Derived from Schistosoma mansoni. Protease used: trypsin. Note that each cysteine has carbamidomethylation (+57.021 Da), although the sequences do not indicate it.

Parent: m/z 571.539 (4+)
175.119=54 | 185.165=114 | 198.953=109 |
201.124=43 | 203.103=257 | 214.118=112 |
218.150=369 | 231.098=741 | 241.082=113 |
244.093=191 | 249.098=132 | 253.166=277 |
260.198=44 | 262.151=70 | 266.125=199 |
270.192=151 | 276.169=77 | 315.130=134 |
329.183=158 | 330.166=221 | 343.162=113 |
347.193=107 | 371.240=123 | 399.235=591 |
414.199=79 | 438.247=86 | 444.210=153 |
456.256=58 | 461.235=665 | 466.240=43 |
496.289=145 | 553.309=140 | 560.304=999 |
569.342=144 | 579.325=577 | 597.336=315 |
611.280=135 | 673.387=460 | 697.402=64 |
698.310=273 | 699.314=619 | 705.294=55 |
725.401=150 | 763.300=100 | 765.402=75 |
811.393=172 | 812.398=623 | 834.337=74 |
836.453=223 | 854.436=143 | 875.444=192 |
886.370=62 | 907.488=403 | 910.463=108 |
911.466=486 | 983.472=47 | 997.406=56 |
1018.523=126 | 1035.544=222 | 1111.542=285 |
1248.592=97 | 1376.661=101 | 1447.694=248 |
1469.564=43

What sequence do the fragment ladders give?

The neutral mass calculated from the precursor m/z 571.539 and charge 4+ is 2282.127 Da.

The y-ion series, read from the C-terminus, with a start of 19.018 (water plus a proton):
y2 218.150: +199.132 = tentatively A + K, order unknown
y3 347.193: +129.043 = E
y4 461.235: +114.042 = N
y5 560.304: +99.069 = V
y6 673.387: +113.083 = L/I
y7 836.453: +163.066 = Y
y8 907.488: +71.035 = A
y9 1035.544: +128.056 = Q
MH+ minus the last y ion: 1247.59 = a stretch that the mass alone does not identify

b ladder, starting at 1.007 for a proton, read from the N-terminus:
b2 270.192: +269.185 = tentatively L/I + R, order unknown
b3 399.235: +129.043 = E
b4 496.289: +97.054 = P
b5 597.336: +101.047 = T
b6 725.401: +128.065 = Q
b7 854.436: +129.035 = E
b8 983.472: +129.036 = E
b9 1111.542: +128.070 = Q
b10 1248.592: +137.050 = H
b11 1376.661: +128.069 = Q
b12 1447.694: +71.033 = A

Result: <gap 269.185>EPTQEEQHQAYLVNE<gap 199.132>, incomplete where a mass is shown. Read L as L or I.

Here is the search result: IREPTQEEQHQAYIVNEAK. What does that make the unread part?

269.185 Da is IR, whose residues add up to 269.185.
199.132 Da is AK, whose residues add up to 199.132.
Whole peptide: calculated 2282.129 Da, measured 2282.127.

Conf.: 0.99
Fragment matches:
  218.150 y2
  347.193 y3
  461.235 y4
  560.304 y5
  673.387 y6
  836.453 y7
  907.488 y8
  1035.544 y9
  270.192 b2
  399.235 b3
  496.289 b4
  597.336 b5
  725.401 b6
  854.436 b7
  983.472 b8
  1111.542 b9
  1248.592 b10
  1376.661 b11
  1447.694 b12
  201.124 y2-NH3
  329.183 y3-H2O
  330.166 y3-NH3
  444.210 y4-NH3
  1018.523 y9-NH3
  253.166 b2-NH3
  579.325 b5-H2O
  371.240 a3
  569.342 a5
  697.402 a6
  214.118 int(VN)
  244.093 int(NE)
  266.125 int(QH)
  315.130 int(NEA)
  343.162 int(VNE)
  414.199 int(VNEA)